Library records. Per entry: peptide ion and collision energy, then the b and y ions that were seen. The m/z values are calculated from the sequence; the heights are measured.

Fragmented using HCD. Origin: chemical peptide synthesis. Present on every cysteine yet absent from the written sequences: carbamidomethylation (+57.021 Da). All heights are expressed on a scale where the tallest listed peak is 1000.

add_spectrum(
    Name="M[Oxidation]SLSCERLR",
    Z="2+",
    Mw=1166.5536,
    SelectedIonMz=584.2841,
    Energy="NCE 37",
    mass_to_charge=[175.119, 235.075, 287.177, 288.203, 348.159, 367.192, 410.708, 435.191, 444.304, 467.250, 510.766, 573.347, 733.377, 820.409, 880.365, 933.493, 993.449, 1020.526],
    y=[1000, 282, 38, 218, 128, 77, 141, 38, 231, 385, 692, 38, 77, 192, 38, 90, 26, 51],
    assignment=["y1", "b2", "y4^2", "y2", "b3", "y5^2", "y6^2", "b4", "y3", "y7^2", "y8^2", "y4", "y5", "y6", "b7", "y7", "b8", "y8"]
)

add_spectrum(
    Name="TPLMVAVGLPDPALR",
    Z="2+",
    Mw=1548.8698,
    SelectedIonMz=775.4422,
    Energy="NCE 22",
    mass_to_charge=[175.119, 199.108, 288.203, 312.192, 443.232, 456.293, 542.301, 571.320, 613.338, 668.373, 676.392, 712.406, 724.918, 769.428, 781.457, 838.478, 882.512, 937.547, 1008.584, 1094.591, 1107.652, 1238.693, 1351.777, 1375.765],
    y=[40, 30, 10, 110, 230, 360, 380, 30, 400, 870, 20, 600, 50, 230, 270, 1000, 530, 360, 500, 120, 250, 100, 40, 20],
    assignment=["y1", "b2", "y2", "b3", "b4", "y4", "b5", "y5", "b6", "y6", "y13^2", "b7", "y14^2", "b8", "y7", "y8", "b9", "y9", "y10", "b11", "y11", "y12", "y13", "b14"]
)

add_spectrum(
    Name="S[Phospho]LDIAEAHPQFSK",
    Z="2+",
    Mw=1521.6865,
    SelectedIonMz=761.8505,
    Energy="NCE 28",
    mass_to_charge=[147.113, 234.145, 281.090, 381.213, 396.117, 472.235, 507.754, 509.201, 509.272, 564.296, 580.238, 606.325, 621.809, 678.351, 709.280, 743.383, 780.318, 814.421, 917.376, 943.463, 1014.500, 1127.584, 1142.488, 1242.611, 1289.556, 1376.588],
    y=[60, 130, 150, 130, 340, 30, 120, 70, 30, 400, 40, 970, 300, 90, 30, 330, 20, 350, 150, 480, 1000, 320, 20, 130, 30, 20],
    assignment=["y1", "y2", "b2", "y3", "b3", "y8^2", "y9^2", "b4", "y4", "y10^2", "b5", "y5", "y11^2", "y12^2", "b6", "y6", "b7", "y7", "b8", "y8", "y9", "y10", "b10", "y11", "b11", "b12"]
)

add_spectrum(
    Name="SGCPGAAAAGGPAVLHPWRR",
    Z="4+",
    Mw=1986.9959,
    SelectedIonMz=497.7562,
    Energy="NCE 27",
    mass_to_charge=[145.061, 175.119, 305.091, 376.209, 377.889, 396.896, 432.751, 439.583, 459.166, 482.285, 517.804, 530.203, 561.978, 566.330, 594.841, 601.240, 614.352, 623.352, 658.870, 672.277, 694.389, 729.907, 765.426, 793.937, 842.463],
    y=[10, 30, 60, 10, 140, 40, 30, 40, 30, 40, 80, 130, 100, 240, 190, 260, 20, 1000, 540, 170, 260, 60, 20, 50, 20],
    assignment=["b2", "y1", "b3", "y5^2", "y9^3", "y10^3", "y6^2", "y12^3", "b5", "y7^2", "y8^2", "b6", "y17^3", "y9^2", "y10^2", "b7", "y4", "y11^2", "y12^2", "b8", "y13^2", "y14^2", "y15^2", "y16^2", "y17^2"]
)